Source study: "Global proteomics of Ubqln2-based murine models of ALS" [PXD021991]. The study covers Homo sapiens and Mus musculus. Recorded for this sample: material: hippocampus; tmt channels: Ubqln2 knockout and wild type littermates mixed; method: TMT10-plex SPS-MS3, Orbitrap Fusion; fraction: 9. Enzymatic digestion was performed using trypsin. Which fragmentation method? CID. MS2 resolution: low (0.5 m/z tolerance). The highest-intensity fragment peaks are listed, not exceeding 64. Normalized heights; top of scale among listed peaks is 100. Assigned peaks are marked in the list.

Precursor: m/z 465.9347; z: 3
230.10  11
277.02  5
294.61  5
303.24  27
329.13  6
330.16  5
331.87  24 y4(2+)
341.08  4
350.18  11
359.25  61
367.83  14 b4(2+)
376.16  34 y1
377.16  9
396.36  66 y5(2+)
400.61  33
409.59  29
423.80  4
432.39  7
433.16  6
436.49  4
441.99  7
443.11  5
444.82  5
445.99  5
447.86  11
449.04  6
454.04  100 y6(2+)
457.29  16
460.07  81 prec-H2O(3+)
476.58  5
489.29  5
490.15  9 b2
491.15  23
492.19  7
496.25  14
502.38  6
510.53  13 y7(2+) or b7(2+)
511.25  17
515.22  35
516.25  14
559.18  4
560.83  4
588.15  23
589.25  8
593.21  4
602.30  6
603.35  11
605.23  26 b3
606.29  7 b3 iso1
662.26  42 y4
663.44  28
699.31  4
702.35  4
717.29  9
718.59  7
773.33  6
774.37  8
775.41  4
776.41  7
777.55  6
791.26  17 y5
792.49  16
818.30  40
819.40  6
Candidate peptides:
#1 [TMT6plex]-FLDEAQSK[TMT6plex] - 50%
#2 [TMT6plex]-TALFENDK[TMT6plex] - 25%
#3 another sequence or form - 25%
More than one peptide fits the precursor and some of the fragments.